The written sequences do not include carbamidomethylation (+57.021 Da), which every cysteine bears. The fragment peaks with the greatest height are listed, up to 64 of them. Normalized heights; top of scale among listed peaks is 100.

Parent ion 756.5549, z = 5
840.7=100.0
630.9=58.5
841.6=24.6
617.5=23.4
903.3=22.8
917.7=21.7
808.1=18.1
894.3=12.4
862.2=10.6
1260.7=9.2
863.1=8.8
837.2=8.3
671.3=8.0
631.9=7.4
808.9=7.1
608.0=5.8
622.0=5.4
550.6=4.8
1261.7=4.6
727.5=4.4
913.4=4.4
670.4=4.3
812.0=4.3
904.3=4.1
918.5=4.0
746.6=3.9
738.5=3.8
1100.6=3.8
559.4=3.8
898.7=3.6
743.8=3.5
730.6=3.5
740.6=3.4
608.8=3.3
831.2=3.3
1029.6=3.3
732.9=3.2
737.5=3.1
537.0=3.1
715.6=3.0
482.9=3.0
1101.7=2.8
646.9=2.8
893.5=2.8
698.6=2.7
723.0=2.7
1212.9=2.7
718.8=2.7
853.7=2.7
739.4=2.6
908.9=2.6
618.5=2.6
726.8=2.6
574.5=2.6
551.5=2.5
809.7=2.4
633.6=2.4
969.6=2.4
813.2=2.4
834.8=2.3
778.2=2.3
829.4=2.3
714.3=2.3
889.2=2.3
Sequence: LGYTTGHIWACPPSEGDDYIFHCHPPDQK[Acetyl]IPK
Estimated confidence: fair
Other contenders: LGYTTGHIWACPPSEGDDYIFHCHPPDQKIPK[Acetyl] (speculative)
The site of the modification is ambiguous.
Labelled peaks (top candidate): 630.9 b11²⁺, 808.1 y20³⁺, 840.7 y21³⁺, 917.7 y23³⁺, 1029.6 b9, 1100.6 b10

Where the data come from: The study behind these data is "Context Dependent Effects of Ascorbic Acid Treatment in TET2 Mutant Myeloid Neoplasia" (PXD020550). The origin of the sample is Homo sapiens. The digesting enzyme was trypsin. Instrument and fragmentation method: LTQ Orbitrap Elite, CID. Fragment m/z values are accurate only to about 0.5.